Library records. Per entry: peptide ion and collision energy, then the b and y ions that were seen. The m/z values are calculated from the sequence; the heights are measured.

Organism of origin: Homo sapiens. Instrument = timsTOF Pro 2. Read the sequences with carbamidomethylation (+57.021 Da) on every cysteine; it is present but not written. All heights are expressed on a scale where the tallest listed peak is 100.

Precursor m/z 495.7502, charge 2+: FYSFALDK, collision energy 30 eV
844.39:28% = b7
843.42:19% = y7
680.36:100% = y6
593.33:21% = y5
545.24:19% = b4
446.26:43% = y4
398.17:17% = b3
375.22:18% = y3
311.14:23% = b2
262.14:27% = y2

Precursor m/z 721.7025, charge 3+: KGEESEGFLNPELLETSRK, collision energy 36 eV
1091.50:35% = b10
1072.60:16% = y9
1018.00:69% = y18++
977.46:66% = b9
975.55:35% = y8
864.37:40% = b8
846.50:30% = y7
752.41:70% = y13++
733.42:91% = y6
717.30:42% = b7
715.84:100% = b13++
659.30:67% = b12++
620.34:62% = y5
593.82:55% = y10++
536.80:11% = y9++
491.29:66% = y4
488.28:61% = y8++
423.76:78% = y7++
390.25:41% = y3

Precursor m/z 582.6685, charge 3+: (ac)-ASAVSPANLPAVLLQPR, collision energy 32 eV
1288.77:3% = y12
1191.72:6% = y11
1120.68:9% = y10
1006.64:16% = y9
950.49:9% = b10
893.56:100% = y8
853.44:11% = b9
796.50:27% = y7
740.36:10% = b8
725.47:22% = y6
688.41:19% = y13++
644.89:8% = y12++
626.40:78% = y5
626.31:16% = b7
513.31:45% = y4
503.82:24% = y9++
458.22:17% = b5
447.28:56% = y8++
400.23:16% = y3
371.19:29% = b4
272.17:10% = y2
272.12:36% = b3

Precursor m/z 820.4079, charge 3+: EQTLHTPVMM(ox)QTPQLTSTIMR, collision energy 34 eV
1275.67:21% = y11
1184.54:26% = b10
1046.57:33% = y9
994.49:41% = y17++
970.47:44% = b17++
906.47:33% = b8
821.45:14% = y7
807.40:81% = b7
755.86:60% = b13++
710.35:60% = b6
708.37:49% = y6
707.33:72% = b12++
607.32:62% = y5
592.78:60% = b10++
523.79:100% = y9++
475.26:69% = y8++

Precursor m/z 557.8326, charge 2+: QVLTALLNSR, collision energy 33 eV
986.60:18% = y9
887.53:68% = y8
774.45:67% = y7
673.40:28% = y6
626.39:14% = b6
602.36:100% = y5
513.30:18% = b5
489.28:35% = y4
442.27:20% = b4
376.19:21% = y3
341.22:28% = b3
262.15:18% = y2
228.13:20% = b2

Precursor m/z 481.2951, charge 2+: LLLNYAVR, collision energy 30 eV
848.50:29% = y7
735.41:100% = y6
622.33:81% = y5
508.29:28% = y4
454.30:8% = b4
345.22:22% = y3
340.26:15% = b3
274.19:9% = y2

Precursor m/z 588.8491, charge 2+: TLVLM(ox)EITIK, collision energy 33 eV
962.56:44% = y8
863.49:59% = y7
816.45:47% = b7
750.41:100% = y6
703.37:4% = b6
603.37:30% = y5
574.33:52% = b5
474.33:46% = y4
361.24:43% = y3
314.21:50% = b3
215.14:68% = b2

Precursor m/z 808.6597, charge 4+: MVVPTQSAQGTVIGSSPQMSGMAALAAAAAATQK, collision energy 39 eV
1188.64:62% = y13
1100.54:82% = b11
1066.55:60% = y23++
1057.60:57% = y12
999.49:49% = b10
915.53:41% = y10
844.93:81% = y18++
814.41:61% = b8
802.44:42% = y9
796.40:64% = y17++
743.38:78% = b7
731.40:94% = y8
660.37:61% = y7
589.33:100% = y6
447.26:82% = y4
330.18:96% = b3

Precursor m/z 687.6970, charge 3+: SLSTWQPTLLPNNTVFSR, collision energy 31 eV
1127.61:48% = b10
1014.53:49% = b9
934.47:100% = y8
837.42:32% = y7
743.90:90% = y13++
723.38:51% = y6
703.34:35% = b6
679.88:75% = y12++
609.34:65% = y5
575.28:61% = b5
508.29:42% = y4
467.74:78% = y8++
409.22:55% = y3
288.16:25% = b3
262.15:82% = y2

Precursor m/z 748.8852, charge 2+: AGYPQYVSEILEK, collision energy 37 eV
1221.61:25% = b11
1205.64:42% = y10
1108.53:47% = b10
995.45:39% = b9
980.53:35% = y8
817.47:43% = y7
779.37:44% = b7
718.40:83% = y6
680.30:23% = b6
517.24:100% = b5
502.32:68% = y4
389.24:34% = y3
389.18:73% = b4
292.13:48% = b3
276.16:54% = y2